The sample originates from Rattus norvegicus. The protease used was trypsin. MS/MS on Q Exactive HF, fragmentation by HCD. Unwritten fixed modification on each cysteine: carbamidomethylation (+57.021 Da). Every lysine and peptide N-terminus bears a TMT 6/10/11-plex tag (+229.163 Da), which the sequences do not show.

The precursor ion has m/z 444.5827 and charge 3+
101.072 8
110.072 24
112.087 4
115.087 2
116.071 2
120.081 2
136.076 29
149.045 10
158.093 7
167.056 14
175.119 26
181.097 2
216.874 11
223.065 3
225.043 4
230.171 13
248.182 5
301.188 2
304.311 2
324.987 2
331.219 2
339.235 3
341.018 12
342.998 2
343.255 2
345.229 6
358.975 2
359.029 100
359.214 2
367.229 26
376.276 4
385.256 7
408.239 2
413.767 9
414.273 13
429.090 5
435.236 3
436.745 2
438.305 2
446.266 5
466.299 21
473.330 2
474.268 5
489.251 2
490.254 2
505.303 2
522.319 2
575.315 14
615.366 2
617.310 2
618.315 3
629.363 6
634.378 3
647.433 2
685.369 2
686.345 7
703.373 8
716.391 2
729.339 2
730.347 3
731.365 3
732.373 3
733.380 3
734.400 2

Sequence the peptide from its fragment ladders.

At charge 3+, a precursor m/z of 444.5827 gives a neutral mass of 1330.726 Da.

Take water plus a proton (19.018) as the start and read the y series from the C-terminus:
y1 175.119: +156.101 = R
y? 474.268: +299.149 = perhaps L/I + W (order unknown)
y? 575.315: +101.047 = T
y? 703.373: +128.058 = Q
From the final y ion to the full peptide (MH+): 628.36 = a stretch of undetermined residues

We read the b series from the N-terminus, starting from a proton (1.007):
b1 367.229: +366.222 = H with the terminal +229.16
b2 466.299: +99.070 = V
b3 629.363: +163.064 = Y

That gives HVYQT<299.149>R; these steps do not settle the rest.

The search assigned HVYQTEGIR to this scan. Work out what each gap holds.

The gap of 299.149 is EGI, calculated 299.148.
The peptide's calculated mass is 1330.720 Da.

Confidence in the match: confident, 99%
Assigned peaks: y(1) 175.12; y(4) 474.27; y(5) 575.32; y(6) 703.37; b(1) 367.23; b(2) 466.30; b(3) 629.36; y(1)-NH3 158.09; y(6)-H2O 685.37; y(6)-NH3 686.35; a(1) 339.24; a(2) 438.31; Q immonium 101.07; H immonium 110.07; R-NH3 immonium 112.09; Y immonium 136.08; tag ion 230.17